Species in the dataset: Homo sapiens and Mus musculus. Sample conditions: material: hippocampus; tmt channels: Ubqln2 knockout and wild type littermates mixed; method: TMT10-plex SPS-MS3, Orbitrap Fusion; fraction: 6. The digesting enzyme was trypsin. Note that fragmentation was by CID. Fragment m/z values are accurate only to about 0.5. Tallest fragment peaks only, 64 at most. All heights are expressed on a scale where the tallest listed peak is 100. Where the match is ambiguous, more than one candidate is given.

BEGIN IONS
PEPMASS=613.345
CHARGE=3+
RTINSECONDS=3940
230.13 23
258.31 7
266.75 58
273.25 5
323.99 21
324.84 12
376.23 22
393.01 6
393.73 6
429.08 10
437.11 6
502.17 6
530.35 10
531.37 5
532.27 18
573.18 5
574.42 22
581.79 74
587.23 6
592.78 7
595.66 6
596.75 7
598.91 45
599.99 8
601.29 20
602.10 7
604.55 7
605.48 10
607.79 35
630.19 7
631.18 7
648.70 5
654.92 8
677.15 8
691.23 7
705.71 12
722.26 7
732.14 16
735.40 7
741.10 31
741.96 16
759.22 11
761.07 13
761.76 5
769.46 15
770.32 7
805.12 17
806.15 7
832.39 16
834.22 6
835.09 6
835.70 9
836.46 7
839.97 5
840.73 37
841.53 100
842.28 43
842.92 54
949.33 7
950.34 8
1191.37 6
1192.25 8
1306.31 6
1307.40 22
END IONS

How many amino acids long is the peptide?
12 residues long.

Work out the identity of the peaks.
581.79 → y8++
266.75 → y2++
607.79 → prec-H2O+++
376.23 → y1
532.27 → y2 or b8++
732.14 → b11++
769.46 → y11++
705.71 → y10++
429.08 → b2
530.35 → b3
835.70 → b6
677.15 → b4
654.92 → y9++
949.33 → b7
437.11 → y9+++
273.25 → a1

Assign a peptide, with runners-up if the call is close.
(tmt)-AQTFGTNLEDRK(tmt)
Conf.: 99%

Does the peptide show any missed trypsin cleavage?
1 missed, following R11.

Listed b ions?
b2, b3, b4, b6, b7 and b11.